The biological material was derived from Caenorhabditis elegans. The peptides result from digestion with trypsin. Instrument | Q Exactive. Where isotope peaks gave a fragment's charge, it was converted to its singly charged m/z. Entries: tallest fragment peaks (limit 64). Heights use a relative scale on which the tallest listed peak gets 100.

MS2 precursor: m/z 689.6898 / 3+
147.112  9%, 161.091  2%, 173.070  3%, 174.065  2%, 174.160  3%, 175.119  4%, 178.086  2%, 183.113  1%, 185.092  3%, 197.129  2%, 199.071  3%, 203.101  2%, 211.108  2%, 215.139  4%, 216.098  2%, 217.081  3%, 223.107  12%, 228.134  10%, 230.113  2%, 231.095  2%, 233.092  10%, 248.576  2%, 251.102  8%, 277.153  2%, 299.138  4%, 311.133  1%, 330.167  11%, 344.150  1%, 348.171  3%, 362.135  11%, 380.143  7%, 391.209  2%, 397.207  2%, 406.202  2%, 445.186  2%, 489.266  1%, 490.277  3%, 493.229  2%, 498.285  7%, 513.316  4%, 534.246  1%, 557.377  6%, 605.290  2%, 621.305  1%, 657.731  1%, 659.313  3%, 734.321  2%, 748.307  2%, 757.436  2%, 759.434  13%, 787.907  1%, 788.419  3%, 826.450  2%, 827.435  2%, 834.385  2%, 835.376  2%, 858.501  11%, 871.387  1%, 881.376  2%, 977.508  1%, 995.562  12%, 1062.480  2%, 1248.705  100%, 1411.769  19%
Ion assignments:
  175.119 y1
  199.071 internal SE-18
  217.081 internal SE
  223.107 a2
  233.092 b2-18
  251.102 b2
  277.153 internal IY
  330.167 internal SEI
  362.135 b3-18
  380.143 b3
  391.209 internal PGVH
  490.277 internal PGVHV
  493.229 b4
  498.285 y9^2+
  557.377 y5
  759.434 y7
  858.501 y8
  995.562 y9
  1248.705 y12
  1411.769 y13
Best hit: YSEIYYPGVHVSDGVLIR (firm)
PTMs: none | Formula: C96H143N23O28 | Calculated mass: 2066.0473 Da | Share of listed intensity explained: 70% | Cleavages seen: 10 of 17 | Protein's organism: Caenorhabditis elegans | Precursor neutral mass: 2066.048 Da | Stretches of unproven order: Y1-S2, P7-V9, S12-D13, G14-I17